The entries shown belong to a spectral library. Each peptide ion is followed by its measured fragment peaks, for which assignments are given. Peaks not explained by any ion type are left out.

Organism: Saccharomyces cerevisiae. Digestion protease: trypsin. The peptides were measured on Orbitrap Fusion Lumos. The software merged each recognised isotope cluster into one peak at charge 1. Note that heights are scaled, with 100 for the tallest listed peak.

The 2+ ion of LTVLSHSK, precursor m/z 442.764
183.113 = 3% int(TV-H2O)
185.165 = 4% int(VL-CO)
187.145 = 41% a2
197.104 = 4% int(SH-CO)
197.129 = 17% b2-H2O
201.124 = 7% int(TV)
207.088 = 1% int(SH-H2O)
213.160 = 2% int(VL)
215.140 = 25% b2
216.135 = 2% y2-H2O
225.099 = 19% int(SH)
234.145 = 11% y2
294.121 = 3% int(SHS-H2O)
296.198 = 14% b3-H2O
312.131 = 6% int(SHS)
314.208 = 2% b3
320.173 = 4% int(LSH-H2O)
338.183 = 8% int(LSH)
353.194 = 8% y3-H2O
371.205 = 24% y3
425.215 = 6% int(LSHS)
437.252 = 7% int(VLSH)
440.226 = 8% y4-H2O
458.237 = 46% y4
553.311 = 11% y5-H2O
571.321 = 75% y5
652.379 = 13% y6-H2O
670.390 = 100% y6
753.427 = 11% y7-H2O
771.438 = 69% y7
884.522 = 2% p
Confidence: 99%

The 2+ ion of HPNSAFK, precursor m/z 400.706
235.119 = 27% b2
273.119 = 6% int(NSA)
281.124 = 6% int(PNS-H2O)
294.182 = 19% y2
299.135 = 14% int(PNS)
331.151 = 15% b3-H2O
365.220 = 7% y3
370.173 = 21% int(PNSA)
391.702 = 16% p-H2O++
418.184 = 7% b4-H2O
436.194 = 15% b4
452.251 = 14% y4
489.221 = 17% b5-H2O
507.230 = 13% b5
517.241 = 10% int(PNSAF)
566.292 = 11% y5
626.307 = 8% a6
636.288 = 8% b6-H2O
645.337 = 7% y6-H2O
654.301 = 10% b6
663.347 = 100% y6
800.407 = 24% p
Confidence: 99%